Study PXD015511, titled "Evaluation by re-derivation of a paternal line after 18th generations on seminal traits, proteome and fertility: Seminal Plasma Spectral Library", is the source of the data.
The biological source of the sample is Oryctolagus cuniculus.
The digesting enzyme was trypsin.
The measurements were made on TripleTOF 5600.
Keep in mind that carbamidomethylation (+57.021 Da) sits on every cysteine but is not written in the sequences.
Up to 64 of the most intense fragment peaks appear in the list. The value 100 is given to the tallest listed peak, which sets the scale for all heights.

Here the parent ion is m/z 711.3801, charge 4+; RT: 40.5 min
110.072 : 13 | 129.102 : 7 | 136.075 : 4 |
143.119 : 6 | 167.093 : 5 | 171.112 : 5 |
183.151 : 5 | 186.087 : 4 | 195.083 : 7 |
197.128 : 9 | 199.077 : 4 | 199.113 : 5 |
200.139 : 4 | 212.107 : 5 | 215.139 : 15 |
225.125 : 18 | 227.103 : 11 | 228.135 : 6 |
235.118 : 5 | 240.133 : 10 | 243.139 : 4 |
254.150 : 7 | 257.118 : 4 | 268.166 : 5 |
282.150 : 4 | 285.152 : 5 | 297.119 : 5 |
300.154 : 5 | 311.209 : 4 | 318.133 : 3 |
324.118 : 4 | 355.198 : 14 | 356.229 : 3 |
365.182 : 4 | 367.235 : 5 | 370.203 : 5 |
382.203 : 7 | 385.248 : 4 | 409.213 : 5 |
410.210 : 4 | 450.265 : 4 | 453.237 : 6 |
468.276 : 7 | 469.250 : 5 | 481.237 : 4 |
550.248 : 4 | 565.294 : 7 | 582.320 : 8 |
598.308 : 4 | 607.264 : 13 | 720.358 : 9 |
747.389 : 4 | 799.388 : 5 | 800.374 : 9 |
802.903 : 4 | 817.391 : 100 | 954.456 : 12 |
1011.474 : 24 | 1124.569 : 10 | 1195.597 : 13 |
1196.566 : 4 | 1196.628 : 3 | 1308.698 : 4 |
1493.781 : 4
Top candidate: ELGLNPEKINIQGGAIALGHPLGASGCR (prob. 90%)
Error: -0.2 ppm
Source protein: Acetyl-CoA acetyltransferase 2 (ACAT2, G1T671)
Protein's organism: Oryctolagus cuniculus
Order taken from the database: E1-G3, L4-Q12, G13-A15, A24-R28
Peak assignments:
mz,ion
110.072,imm H
143.119,LG-CO internal
171.112,LG internal
186.087,QG internal
200.139,LN-CO internal
215.139,a2
225.125,b2-H2O
227.103,PE internal
228.135,LN internal
235.118,HP internal
268.166,PLG internal
282.150,b3-H2O
300.154,b3
355.198,PEK internal
356.229,KIN internal
550.248,y5
598.308,y12(2+)
607.264,y6
720.358,y7
747.389,y16(2+)
799.388,y8-H2O
800.374,y8-NH3
802.903,y17-NH3(2+)
817.391,y8
954.456,y9
1011.474,y10
1124.569,y11
1195.597,y12
1308.698,y13
1493.781,y16